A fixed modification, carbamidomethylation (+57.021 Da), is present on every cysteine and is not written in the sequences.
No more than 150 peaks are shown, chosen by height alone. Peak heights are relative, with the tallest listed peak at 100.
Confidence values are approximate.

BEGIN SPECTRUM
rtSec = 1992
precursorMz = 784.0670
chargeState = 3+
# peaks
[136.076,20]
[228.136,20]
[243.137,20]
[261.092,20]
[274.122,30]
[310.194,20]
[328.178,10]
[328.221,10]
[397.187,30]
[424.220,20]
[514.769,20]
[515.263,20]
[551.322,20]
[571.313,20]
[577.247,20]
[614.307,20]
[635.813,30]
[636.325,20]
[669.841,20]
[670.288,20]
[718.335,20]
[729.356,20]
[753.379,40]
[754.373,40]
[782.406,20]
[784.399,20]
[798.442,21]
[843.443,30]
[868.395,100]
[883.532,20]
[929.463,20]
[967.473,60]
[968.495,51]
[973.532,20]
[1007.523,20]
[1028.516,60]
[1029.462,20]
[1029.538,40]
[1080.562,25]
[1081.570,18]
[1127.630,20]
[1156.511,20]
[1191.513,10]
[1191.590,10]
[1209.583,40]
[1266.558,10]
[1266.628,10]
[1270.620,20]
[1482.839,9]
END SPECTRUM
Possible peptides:
* LGEDKAPMSVLELVDSDYQIK	90%
Modifications: none | Calculated mass: 2349.1774 Da | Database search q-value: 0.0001 | Order not shown by the fragments: L1-D4, K5-A6, P7-V10, S16-D17, Y18-K21
Fragment assignments: y(7) 868.40, y(8) 967.47, b(10) 1028.52, y(17)(2+) 968.50, y(6) 753.38, y(10) 1209.58, b(12)(2+) 635.81, y(9) 1080.56, b(6) 614.31, Y immonium 136.08, y(4) 551.32, b(12) 1270.62, y(9) 13C 1081.57, y(10)-H2O 1191.59

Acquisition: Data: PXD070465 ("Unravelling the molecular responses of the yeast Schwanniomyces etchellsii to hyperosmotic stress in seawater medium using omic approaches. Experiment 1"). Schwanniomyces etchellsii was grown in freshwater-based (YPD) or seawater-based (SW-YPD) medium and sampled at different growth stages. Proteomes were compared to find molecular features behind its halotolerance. Conditions of this sample: organism: Schwanniomyces etchellsii; strain: CECT 11406; material: yeast cells. The protein sample was treated with trypsin for digestion. Spectra were acquired on TripleTOF 6600+.